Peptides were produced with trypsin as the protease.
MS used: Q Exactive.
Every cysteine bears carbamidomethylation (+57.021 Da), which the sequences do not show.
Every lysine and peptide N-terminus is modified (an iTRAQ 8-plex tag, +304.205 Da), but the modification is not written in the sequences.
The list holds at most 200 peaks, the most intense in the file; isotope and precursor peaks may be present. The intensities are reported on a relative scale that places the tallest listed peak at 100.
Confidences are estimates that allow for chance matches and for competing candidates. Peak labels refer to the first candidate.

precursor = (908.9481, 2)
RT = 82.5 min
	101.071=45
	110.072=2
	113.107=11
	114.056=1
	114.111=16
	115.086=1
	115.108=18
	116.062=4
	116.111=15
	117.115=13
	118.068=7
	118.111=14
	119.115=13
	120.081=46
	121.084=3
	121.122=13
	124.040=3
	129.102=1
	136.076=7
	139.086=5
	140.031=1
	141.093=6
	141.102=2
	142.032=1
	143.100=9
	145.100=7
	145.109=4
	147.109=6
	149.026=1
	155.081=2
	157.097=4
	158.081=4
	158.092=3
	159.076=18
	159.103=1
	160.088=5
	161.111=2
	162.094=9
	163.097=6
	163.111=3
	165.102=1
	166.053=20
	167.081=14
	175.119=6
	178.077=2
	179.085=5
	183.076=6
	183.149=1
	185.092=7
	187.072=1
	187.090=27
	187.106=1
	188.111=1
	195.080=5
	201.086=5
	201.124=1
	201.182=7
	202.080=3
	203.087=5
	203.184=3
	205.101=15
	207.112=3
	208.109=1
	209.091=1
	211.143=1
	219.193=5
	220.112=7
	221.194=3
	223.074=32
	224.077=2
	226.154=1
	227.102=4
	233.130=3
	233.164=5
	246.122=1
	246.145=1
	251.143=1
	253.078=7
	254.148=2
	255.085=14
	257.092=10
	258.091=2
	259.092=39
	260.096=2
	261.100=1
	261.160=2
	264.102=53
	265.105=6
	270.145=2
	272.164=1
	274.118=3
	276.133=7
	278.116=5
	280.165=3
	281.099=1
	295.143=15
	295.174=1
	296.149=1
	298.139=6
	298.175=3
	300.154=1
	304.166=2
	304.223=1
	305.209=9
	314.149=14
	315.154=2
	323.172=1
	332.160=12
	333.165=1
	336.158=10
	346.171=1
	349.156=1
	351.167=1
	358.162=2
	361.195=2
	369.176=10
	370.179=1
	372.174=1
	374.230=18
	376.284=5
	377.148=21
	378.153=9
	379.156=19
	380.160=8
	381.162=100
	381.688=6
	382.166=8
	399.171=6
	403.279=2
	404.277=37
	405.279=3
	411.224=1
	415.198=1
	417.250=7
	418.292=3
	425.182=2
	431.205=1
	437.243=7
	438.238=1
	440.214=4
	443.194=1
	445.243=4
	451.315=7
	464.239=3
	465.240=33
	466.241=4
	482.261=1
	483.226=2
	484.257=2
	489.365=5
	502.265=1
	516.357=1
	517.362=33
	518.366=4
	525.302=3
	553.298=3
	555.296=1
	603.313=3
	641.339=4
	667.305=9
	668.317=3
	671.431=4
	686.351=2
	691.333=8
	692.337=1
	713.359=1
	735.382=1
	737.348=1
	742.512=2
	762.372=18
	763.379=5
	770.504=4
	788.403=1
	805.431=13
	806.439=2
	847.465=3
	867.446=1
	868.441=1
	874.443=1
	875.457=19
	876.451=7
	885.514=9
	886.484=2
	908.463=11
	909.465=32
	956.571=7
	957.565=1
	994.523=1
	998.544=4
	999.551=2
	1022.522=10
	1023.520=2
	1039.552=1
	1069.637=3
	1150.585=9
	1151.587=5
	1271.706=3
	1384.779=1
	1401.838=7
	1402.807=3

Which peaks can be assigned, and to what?
101.07 is imm Q, 113.11 is reporter, 114.11 is reporter, 115.11 is reporter, 116.11 is reporter, 117.12 is reporter, 118.11 is reporter, 119.12 is reporter, 121.12 is reporter, 159.08 is y2-CH4SO, 166.05 is y1, 223.07 is y2, 224.08 is y2 13C, 305.21 is whole tag, 336.16 is y3, 437.24 is a1, 465.24 is b1, 466.24 is b1 13C, 483.23 is y4, 603.31 is y6-CH4SO, 667.31 is y6, 691.33 is b3, 692.34 is b3 13C, 762.37 is b4, 763.38 is b4 13C, 847.47 is a5, 875.46 is b5, 994.52 is a6, 1022.52 is b6, 1023.52 is b6 13C, 1150.59 is b7, 1151.59 is b7 13C

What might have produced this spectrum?
CPEALFQPSFLGM[+15.9949] [almost certain, 99%]